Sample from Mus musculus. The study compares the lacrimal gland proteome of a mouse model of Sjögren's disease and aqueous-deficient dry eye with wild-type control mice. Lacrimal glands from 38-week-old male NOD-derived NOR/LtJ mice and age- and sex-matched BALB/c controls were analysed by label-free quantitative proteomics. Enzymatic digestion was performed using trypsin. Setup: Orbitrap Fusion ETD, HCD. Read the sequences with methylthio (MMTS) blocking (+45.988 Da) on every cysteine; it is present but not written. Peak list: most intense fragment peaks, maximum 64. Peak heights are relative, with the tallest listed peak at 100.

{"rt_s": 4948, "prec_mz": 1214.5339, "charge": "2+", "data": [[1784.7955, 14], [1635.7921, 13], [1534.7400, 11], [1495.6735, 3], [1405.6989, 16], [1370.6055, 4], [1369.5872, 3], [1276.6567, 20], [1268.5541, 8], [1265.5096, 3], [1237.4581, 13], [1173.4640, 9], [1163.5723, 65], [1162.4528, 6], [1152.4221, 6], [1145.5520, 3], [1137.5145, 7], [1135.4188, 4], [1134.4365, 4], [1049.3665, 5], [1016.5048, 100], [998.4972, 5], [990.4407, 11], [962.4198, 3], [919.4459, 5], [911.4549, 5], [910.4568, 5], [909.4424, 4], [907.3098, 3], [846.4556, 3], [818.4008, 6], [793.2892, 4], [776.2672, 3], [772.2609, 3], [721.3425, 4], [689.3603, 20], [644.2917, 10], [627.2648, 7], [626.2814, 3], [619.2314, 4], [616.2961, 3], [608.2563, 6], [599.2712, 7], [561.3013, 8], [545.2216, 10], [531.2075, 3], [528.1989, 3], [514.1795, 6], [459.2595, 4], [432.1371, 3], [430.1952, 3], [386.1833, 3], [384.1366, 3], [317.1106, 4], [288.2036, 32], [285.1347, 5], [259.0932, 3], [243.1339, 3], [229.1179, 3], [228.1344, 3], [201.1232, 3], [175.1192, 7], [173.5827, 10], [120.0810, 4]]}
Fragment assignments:
y1 +R 175.12
y2 +L 288.20
y5 +GTD 561.30
y7 +GA 689.36
y8 +E 818.40
y9 +T 919.45
y10 +P 1016.50
y11 +F 1163.57
y12 +I 1276.66
y13 +E 1405.70
y14 +E 1534.74
y15 +T 1635.79
y16 +C 1784.80
b5 531.21
b6 +L 644.29
b7 +C 793.29
b10 +TEE 1152.42
b11 +I 1265.51
y10-H2O 998.50
y11-H2O 1145.55
b5-NH3 514.18
b6-H2O 626.28
b6-NH3 627.26
b7-NH3 776.27
a6 616.30
DL-CO internal 201.12
NL internal 228.13
DL internal 229.12
EI internal 243.13
EE internal 259.09
SDN internal 317.11
SDNL internal 430.20
DSDN internal 432.14
imm(F) 120.08
Match: VDSDNLCTEEIFPTEGAGTDLR, probability 0.99
Formula: C100H158N26O40S2
Calculated monoisotopic mass: 2427.0570 Da
Precursor mass error: -1.5 ppm
Organism: Mus musculus
Observed mass: 2427.053 Da
Likely co-fragmented peptide: DMHGDSEYNIMFGPDICGPGTK, charge 2, m/z 1215.49; its peaks: b3 384.14, y5 459.26, y6 608.26, y7 721.34, b7 772.26, y10 990.44, b9 1049.37, y11 1137.51, b10 1162.45, y12 1268.55, y14 1495.67